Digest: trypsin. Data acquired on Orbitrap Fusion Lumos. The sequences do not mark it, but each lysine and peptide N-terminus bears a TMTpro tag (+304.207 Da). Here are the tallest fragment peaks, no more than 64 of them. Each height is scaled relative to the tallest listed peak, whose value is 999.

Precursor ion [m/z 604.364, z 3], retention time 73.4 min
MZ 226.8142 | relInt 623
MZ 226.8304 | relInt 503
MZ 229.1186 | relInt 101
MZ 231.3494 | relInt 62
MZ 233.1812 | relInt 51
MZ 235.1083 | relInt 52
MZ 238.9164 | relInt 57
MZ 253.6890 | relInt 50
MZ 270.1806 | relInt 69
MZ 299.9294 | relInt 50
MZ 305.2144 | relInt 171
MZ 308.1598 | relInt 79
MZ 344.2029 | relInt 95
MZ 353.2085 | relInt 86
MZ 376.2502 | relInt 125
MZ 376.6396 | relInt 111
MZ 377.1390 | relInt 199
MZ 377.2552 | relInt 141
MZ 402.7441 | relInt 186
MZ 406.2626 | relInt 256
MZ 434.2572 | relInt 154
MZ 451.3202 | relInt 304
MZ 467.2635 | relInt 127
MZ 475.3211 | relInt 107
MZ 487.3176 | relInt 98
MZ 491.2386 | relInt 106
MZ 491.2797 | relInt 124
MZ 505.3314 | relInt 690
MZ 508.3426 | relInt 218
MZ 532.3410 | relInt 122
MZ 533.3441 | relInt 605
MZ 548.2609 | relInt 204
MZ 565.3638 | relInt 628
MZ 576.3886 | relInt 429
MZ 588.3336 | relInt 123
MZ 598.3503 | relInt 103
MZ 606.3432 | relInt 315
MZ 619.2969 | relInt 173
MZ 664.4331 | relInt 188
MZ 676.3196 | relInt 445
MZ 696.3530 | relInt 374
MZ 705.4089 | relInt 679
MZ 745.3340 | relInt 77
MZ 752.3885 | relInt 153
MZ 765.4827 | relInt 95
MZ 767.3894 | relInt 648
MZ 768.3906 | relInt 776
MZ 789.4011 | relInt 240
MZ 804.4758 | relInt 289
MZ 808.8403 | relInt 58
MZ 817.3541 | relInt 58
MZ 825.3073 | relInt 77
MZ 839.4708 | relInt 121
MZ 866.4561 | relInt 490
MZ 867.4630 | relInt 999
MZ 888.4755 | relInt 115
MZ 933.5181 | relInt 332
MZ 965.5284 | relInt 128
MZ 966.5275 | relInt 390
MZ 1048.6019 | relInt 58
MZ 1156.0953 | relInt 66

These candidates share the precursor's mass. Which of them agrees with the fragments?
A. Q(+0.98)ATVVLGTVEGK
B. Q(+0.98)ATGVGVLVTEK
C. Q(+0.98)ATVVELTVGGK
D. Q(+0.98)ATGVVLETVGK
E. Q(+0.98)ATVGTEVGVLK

It's C: Q(+0.98)ATVVELTVGGK. Matches (b and y ions) = 6 for A, 3 for B, 10 for C, 4 for D and 4 for E.

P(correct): 99%
Peak assignments: 305.21 is tag ion, 406.26 is a1, 434.26 is b1, 451.32 is y1, 508.34 is y2, 565.36 is y3, 588.33 is b3-H2O, 606.34 is b3, 664.43 is y4, 705.41 is b4, 765.48 is y5, 804.48 is b5, 933.52 is b6